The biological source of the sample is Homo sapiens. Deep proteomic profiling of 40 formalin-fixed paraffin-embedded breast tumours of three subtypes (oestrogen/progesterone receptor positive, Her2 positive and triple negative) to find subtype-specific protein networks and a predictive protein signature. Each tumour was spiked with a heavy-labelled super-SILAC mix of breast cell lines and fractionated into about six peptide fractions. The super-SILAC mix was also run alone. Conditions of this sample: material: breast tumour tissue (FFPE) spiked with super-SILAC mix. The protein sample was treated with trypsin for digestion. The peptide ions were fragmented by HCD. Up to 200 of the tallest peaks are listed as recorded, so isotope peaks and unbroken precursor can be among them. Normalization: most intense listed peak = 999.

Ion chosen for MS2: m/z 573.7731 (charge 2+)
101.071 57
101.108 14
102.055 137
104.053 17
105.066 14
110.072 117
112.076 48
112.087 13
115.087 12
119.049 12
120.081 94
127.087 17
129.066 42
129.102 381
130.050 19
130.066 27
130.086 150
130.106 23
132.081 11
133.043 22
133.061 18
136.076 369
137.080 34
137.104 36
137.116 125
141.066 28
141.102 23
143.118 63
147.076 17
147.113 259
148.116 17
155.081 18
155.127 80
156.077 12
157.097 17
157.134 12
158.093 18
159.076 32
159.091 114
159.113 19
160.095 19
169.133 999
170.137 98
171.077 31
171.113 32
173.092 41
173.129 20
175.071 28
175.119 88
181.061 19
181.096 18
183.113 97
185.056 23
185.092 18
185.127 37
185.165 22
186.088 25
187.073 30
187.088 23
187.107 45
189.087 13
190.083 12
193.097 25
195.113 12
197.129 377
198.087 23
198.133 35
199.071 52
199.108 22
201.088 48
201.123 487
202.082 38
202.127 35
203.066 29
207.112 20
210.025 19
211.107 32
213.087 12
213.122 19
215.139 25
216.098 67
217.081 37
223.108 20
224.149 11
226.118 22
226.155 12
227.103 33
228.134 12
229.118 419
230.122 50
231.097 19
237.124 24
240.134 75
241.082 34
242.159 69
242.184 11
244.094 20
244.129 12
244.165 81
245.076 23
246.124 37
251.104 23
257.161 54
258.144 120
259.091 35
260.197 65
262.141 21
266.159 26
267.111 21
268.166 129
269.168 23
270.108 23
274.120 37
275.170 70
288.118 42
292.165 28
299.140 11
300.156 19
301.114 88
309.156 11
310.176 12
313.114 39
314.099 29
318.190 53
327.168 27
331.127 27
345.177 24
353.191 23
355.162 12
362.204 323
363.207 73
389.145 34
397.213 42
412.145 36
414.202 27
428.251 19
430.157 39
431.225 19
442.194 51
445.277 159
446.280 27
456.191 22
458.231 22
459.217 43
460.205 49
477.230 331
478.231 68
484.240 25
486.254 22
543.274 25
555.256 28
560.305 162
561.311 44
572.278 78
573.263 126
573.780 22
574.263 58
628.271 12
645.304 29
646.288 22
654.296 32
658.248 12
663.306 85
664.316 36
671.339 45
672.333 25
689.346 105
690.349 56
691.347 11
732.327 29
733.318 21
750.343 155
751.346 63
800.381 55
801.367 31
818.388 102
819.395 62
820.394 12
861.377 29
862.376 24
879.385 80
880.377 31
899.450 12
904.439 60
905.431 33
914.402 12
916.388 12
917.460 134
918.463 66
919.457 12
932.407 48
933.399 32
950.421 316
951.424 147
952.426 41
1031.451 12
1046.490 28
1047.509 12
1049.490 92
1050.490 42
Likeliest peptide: PVAESWN(+0.98)SQK - highly likely
Cleavages seen: 9 of 9; Observed mass: 1145.532 Da; Order taken from the database: none
Peak labels: y1 = 147.11, y2 = 275.17, y3 = 362.20, y4 = 477.23, y5 = 663.31, y6 = 750.34, y7 = 879.39, y8 = 950.42, y9 = 1049.49, b2 = 197.13, b3 = 268.17, b4 = 397.21, b5 = 484.24, y1-H2O = 129.10, y1-NH3 = 130.09, y2-H2O = 257.16, y2-NH3 = 258.14, y3-NH3 = 345.18, y4-H2O = 459.22, y4-NH3 = 460.21, y5-H2O = 645.30, y5-NH3 = 646.29, y6-H2O = 732.33, y6-NH3 = 733.32, y7-H2O = 861.38, y8-H2O = 932.41, y8-NH3 = 933.40, a2 = 169.13, int(VA-CO) = 143.12, int(VA) = 171.11, int(AE-CO) = 173.09, int(N(+0.98)S-CO) = 175.07, int(N(+0.98)S-H2O) = 185.06, int(ES-CO) = 189.09, int(SQ-H2O) = 198.09, int(ES-H2O) = 199.07, int(AE) = 201.09, int(N(+0.98)S) = 203.07, int(SQ) = 216.10, int(ES) = 217.08, int(SW-CO) = 246.12, int(AES-H2O) = 270.11, int(SW) = 274.12, int(AES) = 288.12, int(VAE) = 300.16, int(N(+0.98)SQ-H2O) = 313.11, int(N(+0.98)SQ) = 331.13, int(SWN(+0.98)) = 389.15, imm Q = 101.07, imm K = 101.11, imm E = 102.06, imm W = 159.09, y1 isotope = 148.12, imm W isotope = 160.10, a2 isotope = 170.14, b2 isotope = 198.13, b3 isotope = 269.17, y3 isotope = 363.21, y4 isotope = 478.23, y5 isotope = 664.32, y6 isotope = 751.35, y7-H2O isotope = 862.38, y8 isotope = 951.42, y8 2nd isotope = 952.43, y9 isotope = 1050.49